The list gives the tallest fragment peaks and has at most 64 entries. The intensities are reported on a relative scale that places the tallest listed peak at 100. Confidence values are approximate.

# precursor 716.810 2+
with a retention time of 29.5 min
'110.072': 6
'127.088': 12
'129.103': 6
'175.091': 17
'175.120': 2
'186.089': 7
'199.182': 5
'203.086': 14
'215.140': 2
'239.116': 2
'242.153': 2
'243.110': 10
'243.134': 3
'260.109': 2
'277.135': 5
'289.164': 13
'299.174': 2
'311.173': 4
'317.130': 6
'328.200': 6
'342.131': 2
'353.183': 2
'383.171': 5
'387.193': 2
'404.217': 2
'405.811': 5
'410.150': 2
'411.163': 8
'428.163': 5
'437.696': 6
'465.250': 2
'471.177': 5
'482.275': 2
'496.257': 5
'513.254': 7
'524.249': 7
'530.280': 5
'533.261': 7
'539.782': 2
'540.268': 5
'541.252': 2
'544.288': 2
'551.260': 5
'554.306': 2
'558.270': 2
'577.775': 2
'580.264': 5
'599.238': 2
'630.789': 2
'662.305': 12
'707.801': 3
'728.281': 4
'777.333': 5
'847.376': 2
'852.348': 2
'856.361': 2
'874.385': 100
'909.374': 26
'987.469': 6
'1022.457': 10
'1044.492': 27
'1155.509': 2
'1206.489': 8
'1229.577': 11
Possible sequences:
- AMGQGLPDEEQEK selected as M+1 (prob. 90%)
Calculated monoisotopic mass: 1430.6348 Da; Share of listed intensity explained: 60%; Cleavages seen: 9 of 12; Taxon: Homo sapiens; Precursor neutral mass: 1431.605 Da (M+1 peak)
Annotated peaks: 404.217 -> y3, 533.261 -> y4, 662.305 -> y5, 777.333 -> y6, 874.385 -> y7, 437.696 -> y7++, 987.469 -> y8, 1044.492 -> y9, 1229.577 -> y11, 203.086 -> b2, 260.109 -> b3, 558.270 -> b6, 129.103 -> y1-H2O, 387.193 -> y3-NH3, 577.775 -> y10-H2O++, 428.163 -> b5-NH3, 540.268 -> b6-H2O, 541.252 -> b6-NH3, 175.091 -> a2, 530.280 -> a6, 186.089 -> internal-GQ, 243.110 -> internal-GQG, 299.174 -> internal-QGL, 317.130 -> internal-MGQ, 342.131 -> internal-PDE, 471.177 -> internal-PDEE, 599.238 -> internal-PDEEQ, 728.281 -> internal-PDEEQE

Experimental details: This one is from Homo sapiens. Proteins were cut into peptides with trypsin. Acquired with HCD fragmentation.